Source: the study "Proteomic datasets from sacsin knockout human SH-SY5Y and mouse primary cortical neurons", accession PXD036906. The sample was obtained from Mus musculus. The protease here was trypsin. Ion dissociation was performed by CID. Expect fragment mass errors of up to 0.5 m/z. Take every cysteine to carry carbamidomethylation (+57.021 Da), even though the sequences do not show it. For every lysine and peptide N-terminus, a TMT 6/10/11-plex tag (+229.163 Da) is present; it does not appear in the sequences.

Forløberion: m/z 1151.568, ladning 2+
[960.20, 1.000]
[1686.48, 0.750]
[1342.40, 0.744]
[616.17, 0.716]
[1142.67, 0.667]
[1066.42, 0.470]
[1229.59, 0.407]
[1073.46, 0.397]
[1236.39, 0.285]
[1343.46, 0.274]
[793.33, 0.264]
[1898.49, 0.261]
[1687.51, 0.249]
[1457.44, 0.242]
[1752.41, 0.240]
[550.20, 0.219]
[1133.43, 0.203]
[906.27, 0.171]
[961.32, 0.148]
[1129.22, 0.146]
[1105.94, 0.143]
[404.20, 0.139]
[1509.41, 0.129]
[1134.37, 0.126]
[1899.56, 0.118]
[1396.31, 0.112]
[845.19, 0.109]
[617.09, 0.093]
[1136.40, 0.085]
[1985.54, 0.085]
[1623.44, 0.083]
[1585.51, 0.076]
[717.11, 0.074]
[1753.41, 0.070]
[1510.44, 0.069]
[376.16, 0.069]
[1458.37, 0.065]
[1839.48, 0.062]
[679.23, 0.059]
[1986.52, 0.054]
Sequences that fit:
1) SSPDTQDLYCLNESSK: 0.99
Modified residues: only the fixed ones
Calculated mass: 2301.1200 Da
Cleavages seen: 13 of 15
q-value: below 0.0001
From protein: BDNF/NT-3 growth factors receptor (Ntrk2, P15209)
Species: Mus musculus
Neutral mass: 2301.121 Da
Order not fixed by the main ion series: P3-D4, S15-K16
Ions assigned:
404.20	b2
550.20	y3
616.17	b4
617.09	b4 iso1
679.23	y4
717.11	b5
793.33	y5 or y11^2+
845.19	b6
906.27	y6
960.20	b7
961.32	b7 iso1
1066.42	y7
1073.46	b8
1142.67	prec-H2O^2+
1229.59	y8
1236.39	b9
1342.40	y9
1343.46	y9 iso1
1396.31	b10
1457.44	y10
1458.37	y10 iso1
1509.41	b11
1510.44	b11 iso1
1585.51	y11
1623.44	b12
1686.48	y12
1687.51	y12 iso1
1752.41	b13
1753.41	b13 iso1
1839.48	b14
1898.49	y14
1899.56	y14 iso1
1985.54	y15
1986.52	y15 iso1